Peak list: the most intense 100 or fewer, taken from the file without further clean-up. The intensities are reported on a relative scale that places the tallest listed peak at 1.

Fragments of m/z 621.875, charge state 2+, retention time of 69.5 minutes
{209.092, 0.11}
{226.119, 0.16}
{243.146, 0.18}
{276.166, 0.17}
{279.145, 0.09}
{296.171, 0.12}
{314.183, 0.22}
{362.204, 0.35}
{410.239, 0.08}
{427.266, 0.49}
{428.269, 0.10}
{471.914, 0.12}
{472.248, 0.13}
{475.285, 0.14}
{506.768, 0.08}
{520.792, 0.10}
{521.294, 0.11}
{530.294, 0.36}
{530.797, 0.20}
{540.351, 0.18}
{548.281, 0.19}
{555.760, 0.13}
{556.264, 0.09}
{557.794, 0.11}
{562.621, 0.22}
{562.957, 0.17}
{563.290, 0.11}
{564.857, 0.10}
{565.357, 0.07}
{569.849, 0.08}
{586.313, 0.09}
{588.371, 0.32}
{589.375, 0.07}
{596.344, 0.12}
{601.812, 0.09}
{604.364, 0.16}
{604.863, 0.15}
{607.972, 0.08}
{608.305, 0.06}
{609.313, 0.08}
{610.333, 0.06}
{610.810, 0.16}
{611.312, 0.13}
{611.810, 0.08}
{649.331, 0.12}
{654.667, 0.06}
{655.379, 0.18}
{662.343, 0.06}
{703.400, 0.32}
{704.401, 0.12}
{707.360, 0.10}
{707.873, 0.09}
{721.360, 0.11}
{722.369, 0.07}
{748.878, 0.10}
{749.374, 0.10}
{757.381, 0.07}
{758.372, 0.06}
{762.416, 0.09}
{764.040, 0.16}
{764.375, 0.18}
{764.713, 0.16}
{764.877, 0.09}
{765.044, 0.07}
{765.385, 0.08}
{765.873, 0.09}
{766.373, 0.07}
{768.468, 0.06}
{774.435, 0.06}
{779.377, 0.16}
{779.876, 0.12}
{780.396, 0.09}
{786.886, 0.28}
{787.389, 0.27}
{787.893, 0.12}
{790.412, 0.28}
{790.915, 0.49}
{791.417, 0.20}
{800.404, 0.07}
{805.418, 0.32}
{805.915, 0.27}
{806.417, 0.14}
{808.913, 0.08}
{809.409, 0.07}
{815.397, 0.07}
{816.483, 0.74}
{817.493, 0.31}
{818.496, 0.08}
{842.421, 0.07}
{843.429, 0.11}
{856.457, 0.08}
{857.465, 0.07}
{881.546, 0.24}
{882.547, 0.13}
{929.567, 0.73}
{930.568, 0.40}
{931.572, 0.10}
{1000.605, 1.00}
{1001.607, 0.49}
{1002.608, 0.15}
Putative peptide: NKAILDLISQK
Chance of being right: 99%
Not ruled out: none found
Mods: none | Elemental formula: C55H99N15O17 | Intensity explained: 45% | Cleavages seen: 8 of 10 | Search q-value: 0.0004 | Precursor neutral mass: 1241.735 Da | Order not shown by the fragments: S9-K11
Peak identities: b2-NH3 (226.119) | b2 (243.146) | b3-H2O (296.171) | b3 (314.183) | y3 (362.204) | b4-NH3 (410.239) | b4 (427.266) | b4 isotope (428.269) | y4 (475.285) | b5 (540.351) | y10^2 (564.857) | y10^2 isotope (565.357) | y5 (588.371) | y5 isotope (589.375) | b6 (655.379) | y6 (703.400) | y6 isotope (704.401) | b7 (768.468) | y7 (816.483) | y7 isotope (817.493) | y7 2nd isotope (818.496) | b8 (881.546) | b8 isotope (882.547) | y8 (929.567) | y8 isotope (930.568) | y8 2nd isotope (931.572) | y9 (1000.605) | y9 isotope (1001.607) | y9 2nd isotope (1002.608)

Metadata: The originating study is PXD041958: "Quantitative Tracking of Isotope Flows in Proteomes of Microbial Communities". Sample conditions: organism: acid mine drainage microbial community; material: biofilm; time: time point 0; setting: laboratory bioreactor, 40 °C, aerobic. enzyme=trypsin. Instrument: LTQ Orbitrap Velos, CID.